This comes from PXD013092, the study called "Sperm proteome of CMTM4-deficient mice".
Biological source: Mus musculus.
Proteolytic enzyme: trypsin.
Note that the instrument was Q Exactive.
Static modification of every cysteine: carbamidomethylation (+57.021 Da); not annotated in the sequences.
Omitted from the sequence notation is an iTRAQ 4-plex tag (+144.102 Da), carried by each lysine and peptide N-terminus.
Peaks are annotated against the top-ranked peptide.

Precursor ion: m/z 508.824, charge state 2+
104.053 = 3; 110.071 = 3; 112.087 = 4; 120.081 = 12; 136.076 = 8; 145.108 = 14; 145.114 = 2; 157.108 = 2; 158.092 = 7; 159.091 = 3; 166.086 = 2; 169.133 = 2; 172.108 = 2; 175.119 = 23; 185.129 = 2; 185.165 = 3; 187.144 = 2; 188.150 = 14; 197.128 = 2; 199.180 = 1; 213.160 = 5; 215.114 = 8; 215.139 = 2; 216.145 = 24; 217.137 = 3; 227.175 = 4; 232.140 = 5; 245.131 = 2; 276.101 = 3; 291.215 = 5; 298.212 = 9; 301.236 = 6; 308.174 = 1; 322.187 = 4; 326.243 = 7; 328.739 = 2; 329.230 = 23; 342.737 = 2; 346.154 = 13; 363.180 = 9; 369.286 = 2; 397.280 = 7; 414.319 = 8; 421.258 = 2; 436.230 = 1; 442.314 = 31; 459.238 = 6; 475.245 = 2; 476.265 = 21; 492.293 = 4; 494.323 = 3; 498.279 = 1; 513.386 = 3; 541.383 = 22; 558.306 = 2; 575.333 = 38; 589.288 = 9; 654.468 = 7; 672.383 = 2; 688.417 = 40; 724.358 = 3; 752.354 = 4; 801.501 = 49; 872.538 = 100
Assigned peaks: 175.12 [y1 +R], 232.14 [y2 +G], 363.18 [y3 +M], 476.27 [y4 +L], 575.33 [y5 +V], 688.42 [y6 +L], 801.50 [y7 +L], 216.15 [b1 +A], 329.23 [b2 +L], 442.31 [b3 +L], 541.38 [b4 +V], 654.47 [b5 +L], 157.11 [y1-H2O], 158.09 [y1-NH3], 215.11 [y2-NH3], 346.15 [y3-NH3], 459.24 [y4-NH3], 558.31 [y5-NH3], 188.15 [a1], 301.24 [a2], 414.32 [a3], 513.39 [a4], 185.17 [internal LV-CO], 199.18 [internal LL-CO], 213.16 [internal LV], 217.14 [internal LM-CO], 227.18 [internal LL], 245.13 [internal LM], 326.24 [internal LLV], 104.05 [immonium M], 112.09 [immonium R-NH3], 145.11 [tag ion]
Sequence: ALLVLMGR [0.99]
Molecular formula: C43[13C]3H85N12[15N]O10S; Monoisotopic mass: 1015.6334 Da; Share of listed intensity explained: 66%; Backbone bonds with an ion: 7 of 7; From protein: Profilin-3 (Pfn3, Q9DAD6); Precursor neutral mass: 1015.633 Da; Order not shown by the fragments: none